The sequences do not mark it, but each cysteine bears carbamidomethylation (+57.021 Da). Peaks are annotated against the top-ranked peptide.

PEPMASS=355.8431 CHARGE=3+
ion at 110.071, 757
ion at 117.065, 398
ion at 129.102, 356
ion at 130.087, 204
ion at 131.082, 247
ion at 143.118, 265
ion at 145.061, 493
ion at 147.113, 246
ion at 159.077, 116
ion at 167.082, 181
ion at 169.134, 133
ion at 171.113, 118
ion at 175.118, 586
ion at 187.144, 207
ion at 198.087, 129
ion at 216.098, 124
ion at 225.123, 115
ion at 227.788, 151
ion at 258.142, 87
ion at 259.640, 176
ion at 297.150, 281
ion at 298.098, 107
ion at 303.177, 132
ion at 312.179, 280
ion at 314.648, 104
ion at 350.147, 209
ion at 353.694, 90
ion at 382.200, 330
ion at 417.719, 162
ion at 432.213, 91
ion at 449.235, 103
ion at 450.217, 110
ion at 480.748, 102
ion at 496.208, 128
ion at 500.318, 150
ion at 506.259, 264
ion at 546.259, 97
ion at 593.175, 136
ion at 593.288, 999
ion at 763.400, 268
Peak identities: 175.118 y1 +R, 312.179 y2 +H, 449.235 y3 +H, 225.123 y3++, 506.259 y4 +G, 593.288 y5 +S, 297.150 y5++, 353.694 y6++ +L, 763.400 y7 +G, 382.200 y7++, 417.719 y8++ +A, 145.061 b2 +SG, 432.213 y3-NH3, 480.748 y10-H2O++, 117.065 a2, 131.082 internal SA-CO, 143.118 internal GL-CO, 159.077 internal SA, 171.113 internal GL, 198.087 internal GSA-H2O, 216.098 internal GSA, 110.071 immonium H
ID: SGSAGLSGHHR
Chance of being right: 0.99
PTMs: none; Formula: C42H68N18O15; Calculated mass: 1064.5112 Da; Error: -3.4 ppm; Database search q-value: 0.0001; Organism: Mus musculus; Precursor neutral mass: 1064.507 Da

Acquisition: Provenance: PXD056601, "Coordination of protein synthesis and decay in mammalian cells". The sample was sourced from Mus musculus. For digestion, trypsin was used. Mass spectrometer Orbitrap Exploris 480, fragmentation HCD.